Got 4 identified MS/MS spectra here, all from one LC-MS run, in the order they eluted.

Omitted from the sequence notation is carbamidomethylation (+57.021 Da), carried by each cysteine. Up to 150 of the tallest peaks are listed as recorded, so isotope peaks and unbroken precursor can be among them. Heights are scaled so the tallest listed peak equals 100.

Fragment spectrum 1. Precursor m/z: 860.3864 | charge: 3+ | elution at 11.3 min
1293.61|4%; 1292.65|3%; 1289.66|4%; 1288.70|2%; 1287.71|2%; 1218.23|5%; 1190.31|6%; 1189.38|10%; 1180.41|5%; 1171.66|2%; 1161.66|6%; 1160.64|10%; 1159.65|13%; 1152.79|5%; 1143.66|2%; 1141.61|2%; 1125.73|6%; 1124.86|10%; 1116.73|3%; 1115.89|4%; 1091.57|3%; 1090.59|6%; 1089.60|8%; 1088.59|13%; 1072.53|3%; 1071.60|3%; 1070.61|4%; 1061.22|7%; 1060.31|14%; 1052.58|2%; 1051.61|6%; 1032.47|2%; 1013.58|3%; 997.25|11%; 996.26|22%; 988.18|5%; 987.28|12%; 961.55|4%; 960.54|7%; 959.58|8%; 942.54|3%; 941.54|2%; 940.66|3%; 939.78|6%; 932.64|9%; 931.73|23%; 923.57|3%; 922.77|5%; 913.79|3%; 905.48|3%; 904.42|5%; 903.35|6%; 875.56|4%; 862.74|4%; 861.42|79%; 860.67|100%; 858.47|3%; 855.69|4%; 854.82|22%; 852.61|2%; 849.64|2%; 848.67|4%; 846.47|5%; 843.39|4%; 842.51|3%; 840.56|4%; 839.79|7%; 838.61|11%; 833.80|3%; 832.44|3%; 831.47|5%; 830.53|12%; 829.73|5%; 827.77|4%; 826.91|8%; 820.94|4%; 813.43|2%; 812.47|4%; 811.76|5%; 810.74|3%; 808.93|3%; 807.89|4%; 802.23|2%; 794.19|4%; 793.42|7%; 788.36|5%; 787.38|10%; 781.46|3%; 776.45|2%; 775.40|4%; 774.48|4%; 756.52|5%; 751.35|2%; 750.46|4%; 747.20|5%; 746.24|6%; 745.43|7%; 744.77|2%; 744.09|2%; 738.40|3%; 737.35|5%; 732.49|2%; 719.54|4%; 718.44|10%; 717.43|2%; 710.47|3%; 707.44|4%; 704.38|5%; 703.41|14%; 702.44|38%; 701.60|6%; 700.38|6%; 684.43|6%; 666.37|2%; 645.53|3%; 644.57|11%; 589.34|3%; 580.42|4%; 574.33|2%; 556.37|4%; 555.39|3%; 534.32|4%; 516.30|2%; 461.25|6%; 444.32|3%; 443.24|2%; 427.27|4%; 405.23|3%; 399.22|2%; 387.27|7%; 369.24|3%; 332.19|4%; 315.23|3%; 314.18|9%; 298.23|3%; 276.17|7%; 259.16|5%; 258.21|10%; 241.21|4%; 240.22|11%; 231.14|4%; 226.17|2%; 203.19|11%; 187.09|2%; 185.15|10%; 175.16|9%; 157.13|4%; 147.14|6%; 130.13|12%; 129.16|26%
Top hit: TTEEKEGEGESDKAEEKPAEEEK
Confidence in the match: high, 99%
Assignments: y1-H2O (129.16), y1 (147.14), a2 (175.16), b2-H2O (185.15), b2 (203.19), y2-H2O (258.21), y2 (276.17), b3-H2O (314.18), b3 (332.19), y3-H2O (387.27), y3 (405.23), b4-H2O (443.24), b4 (461.25), y4-H2O (516.30), y4 (534.32), y11++ (644.57), y6-H2O (684.43), b6-H2O (700.38), y6 (702.44), y6 M+1 (703.41), b6 (718.44), b6 M+1 (719.54), y13++ (745.43), y7-H2O (812.47), y7-H2O M+1 (813.43), y7 (830.53), y7 M+1 (831.47), y15++ (838.61), precursor-H2O+++ (854.82), b16++ (875.56), y17++ (931.73), b17++ (939.78), y8-NH3 (942.54), y8 (959.58), y18++ (996.26), y19++ (1060.31), y9-H2O (1070.61), y9 (1088.59), y9 M+1 (1089.60), y20++ (1124.86), y10-H2O (1141.61), b21-H2O++ (1143.66), b21++ (1152.79), y10 (1159.65), y10 M+1 (1160.64), y21++ (1189.38), y11 (1287.71), y11 M+1 (1288.70), b12 (1292.65)

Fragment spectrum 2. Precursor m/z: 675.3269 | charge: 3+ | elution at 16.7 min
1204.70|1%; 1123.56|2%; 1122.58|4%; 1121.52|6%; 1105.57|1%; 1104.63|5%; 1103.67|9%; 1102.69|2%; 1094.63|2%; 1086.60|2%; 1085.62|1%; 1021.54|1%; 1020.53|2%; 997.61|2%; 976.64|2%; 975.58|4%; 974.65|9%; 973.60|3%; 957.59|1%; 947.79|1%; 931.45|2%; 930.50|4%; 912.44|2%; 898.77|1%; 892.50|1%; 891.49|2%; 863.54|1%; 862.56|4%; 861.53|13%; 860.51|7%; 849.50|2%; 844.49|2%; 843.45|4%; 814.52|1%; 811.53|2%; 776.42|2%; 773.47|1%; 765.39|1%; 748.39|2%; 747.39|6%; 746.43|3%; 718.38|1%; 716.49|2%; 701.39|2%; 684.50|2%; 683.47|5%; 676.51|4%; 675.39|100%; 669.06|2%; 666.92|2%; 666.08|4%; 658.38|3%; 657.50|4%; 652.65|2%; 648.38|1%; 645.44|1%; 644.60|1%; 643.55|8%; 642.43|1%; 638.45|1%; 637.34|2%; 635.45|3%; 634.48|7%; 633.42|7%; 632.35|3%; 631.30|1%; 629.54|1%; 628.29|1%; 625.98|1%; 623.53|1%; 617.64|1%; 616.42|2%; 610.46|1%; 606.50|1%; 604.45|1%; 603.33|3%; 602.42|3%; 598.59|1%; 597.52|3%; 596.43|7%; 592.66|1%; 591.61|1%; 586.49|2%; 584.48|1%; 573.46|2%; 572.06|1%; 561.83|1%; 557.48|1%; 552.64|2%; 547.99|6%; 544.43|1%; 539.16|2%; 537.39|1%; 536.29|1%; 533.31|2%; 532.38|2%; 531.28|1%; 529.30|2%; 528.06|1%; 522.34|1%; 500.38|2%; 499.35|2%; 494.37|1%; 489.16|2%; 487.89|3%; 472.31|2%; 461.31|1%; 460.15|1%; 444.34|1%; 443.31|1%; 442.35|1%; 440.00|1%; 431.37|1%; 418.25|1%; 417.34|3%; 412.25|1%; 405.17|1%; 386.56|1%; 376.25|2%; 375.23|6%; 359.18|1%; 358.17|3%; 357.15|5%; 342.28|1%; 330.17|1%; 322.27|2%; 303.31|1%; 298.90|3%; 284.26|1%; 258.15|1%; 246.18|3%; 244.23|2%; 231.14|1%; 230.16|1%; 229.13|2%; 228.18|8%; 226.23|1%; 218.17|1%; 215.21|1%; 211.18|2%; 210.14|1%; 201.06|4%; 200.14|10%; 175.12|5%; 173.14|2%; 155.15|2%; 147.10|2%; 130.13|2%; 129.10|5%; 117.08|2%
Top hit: KEGEGAEAASPGEQSPPVQR
Confidence in the match: high, 99%
Assignments: y1 (175.12), b2 (258.15), y2 (303.31), b4 (444.34), y4 (499.35), y10++ (547.99), y11++ (591.61), y5 (596.43), y5 M+1 (597.52), y6 (683.47), y6 M+1 (684.50), b7 (701.39), y7 (811.53), b9 (843.45), b9 M+1 (844.49), b18++ (861.53), b10 (930.50), b10 M+1 (931.45), y9 (997.61), y10 (1094.63)

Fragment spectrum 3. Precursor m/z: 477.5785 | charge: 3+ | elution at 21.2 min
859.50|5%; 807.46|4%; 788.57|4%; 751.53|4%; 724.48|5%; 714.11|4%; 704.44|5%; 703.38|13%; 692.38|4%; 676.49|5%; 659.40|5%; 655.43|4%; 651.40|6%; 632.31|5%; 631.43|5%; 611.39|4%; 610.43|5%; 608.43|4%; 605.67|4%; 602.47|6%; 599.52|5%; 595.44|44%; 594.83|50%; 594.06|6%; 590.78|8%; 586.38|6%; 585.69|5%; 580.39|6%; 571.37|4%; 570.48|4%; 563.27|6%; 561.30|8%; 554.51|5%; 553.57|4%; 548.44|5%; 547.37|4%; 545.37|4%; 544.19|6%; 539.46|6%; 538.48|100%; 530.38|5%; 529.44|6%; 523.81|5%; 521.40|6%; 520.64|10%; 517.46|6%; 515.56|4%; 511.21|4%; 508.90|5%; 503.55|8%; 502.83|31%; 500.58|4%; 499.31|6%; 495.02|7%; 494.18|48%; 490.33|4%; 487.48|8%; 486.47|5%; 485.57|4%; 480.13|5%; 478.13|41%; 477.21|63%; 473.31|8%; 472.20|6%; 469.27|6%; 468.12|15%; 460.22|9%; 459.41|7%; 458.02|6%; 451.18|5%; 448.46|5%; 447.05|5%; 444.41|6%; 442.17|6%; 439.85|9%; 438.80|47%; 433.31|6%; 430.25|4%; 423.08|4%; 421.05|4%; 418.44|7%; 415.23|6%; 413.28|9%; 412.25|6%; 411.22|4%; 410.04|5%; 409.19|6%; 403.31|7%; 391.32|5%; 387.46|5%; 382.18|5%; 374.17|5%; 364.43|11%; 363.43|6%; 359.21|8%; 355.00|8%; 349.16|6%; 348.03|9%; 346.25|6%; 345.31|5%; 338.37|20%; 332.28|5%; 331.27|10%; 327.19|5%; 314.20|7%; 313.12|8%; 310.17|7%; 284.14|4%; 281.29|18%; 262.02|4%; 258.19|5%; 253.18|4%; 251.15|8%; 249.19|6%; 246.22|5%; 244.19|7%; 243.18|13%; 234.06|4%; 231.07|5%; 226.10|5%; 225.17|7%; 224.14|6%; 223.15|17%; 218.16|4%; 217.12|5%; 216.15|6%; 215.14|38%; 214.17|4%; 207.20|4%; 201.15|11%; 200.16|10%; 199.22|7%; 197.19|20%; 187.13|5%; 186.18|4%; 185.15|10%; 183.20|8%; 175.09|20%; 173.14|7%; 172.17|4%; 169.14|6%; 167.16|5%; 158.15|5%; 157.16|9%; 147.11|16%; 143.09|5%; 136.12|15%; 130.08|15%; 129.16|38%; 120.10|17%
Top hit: EILAQAEDTERR
Confidence in the match: high, 99%
Assignments: y1-H2O (157.16), y1 (175.09), a2 (215.14), b2 (243.18), y4++ (281.29), y2 (331.27), y7++ (438.80), y3 (460.22), y8++ (502.83), y9++ (538.48), y10++ (594.83)

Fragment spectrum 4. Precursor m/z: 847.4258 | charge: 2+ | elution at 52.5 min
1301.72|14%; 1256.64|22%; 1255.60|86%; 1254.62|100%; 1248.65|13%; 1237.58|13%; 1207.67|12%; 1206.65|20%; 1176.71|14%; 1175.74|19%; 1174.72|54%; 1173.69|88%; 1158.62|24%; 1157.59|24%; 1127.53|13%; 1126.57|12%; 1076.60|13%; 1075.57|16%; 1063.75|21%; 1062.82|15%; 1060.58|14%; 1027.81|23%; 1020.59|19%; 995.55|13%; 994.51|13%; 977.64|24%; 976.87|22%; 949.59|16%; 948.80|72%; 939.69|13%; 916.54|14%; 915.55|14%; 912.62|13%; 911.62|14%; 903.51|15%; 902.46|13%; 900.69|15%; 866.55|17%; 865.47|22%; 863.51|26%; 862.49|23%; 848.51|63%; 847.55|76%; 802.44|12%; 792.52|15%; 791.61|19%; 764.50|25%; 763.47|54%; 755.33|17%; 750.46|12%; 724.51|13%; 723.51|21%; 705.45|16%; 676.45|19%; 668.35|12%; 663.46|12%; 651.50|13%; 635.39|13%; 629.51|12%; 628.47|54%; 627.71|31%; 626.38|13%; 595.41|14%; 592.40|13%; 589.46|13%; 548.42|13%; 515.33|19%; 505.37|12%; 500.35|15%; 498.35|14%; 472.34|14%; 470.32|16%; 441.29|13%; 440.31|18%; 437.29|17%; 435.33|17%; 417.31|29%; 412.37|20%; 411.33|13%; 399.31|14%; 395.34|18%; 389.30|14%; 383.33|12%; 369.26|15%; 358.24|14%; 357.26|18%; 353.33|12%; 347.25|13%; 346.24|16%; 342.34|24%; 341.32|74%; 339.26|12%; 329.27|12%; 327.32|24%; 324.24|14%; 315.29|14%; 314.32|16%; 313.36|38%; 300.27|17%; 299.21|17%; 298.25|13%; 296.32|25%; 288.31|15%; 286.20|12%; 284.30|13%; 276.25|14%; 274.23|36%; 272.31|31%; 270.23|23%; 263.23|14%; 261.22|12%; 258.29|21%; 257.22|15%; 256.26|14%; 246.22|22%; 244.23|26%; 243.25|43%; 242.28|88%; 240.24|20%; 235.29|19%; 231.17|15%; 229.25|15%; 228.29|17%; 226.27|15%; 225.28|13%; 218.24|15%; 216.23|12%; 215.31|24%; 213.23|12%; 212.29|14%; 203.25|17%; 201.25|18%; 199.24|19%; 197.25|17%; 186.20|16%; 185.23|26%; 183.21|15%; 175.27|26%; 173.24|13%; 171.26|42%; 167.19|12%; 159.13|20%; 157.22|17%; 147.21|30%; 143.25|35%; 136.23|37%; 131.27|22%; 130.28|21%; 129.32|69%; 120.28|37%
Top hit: GIAVVPPSAFYSDENK
Confidence in the match: high, 99%
Assignments: immonium F (120.28), immonium Y (136.23), a2 (143.25), y1 (147.21), b2 (171.26), b3 (242.28), y2 (261.22), a4 (313.36), b4 (341.32), a5 (412.37), b5 (440.31), y4 (505.37), y5 (592.40), y6 (755.33), y7 (902.46), b10 (939.69), y9 (1060.58), y10 (1157.59), y11-NH3 (1237.58), y11 (1254.62), y11 M+1 (1255.60)

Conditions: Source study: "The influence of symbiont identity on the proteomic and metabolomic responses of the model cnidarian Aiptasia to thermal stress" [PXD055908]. Organism: Exaiptasia diaphana. Sample details: material: host tissue fraction (symbionts removed). The digestion used trypsin. Spectra were recorded on Orbitrap Fusion Lumos using HCD fragmentation. Fragment m/z values are accurate only to about 0.5.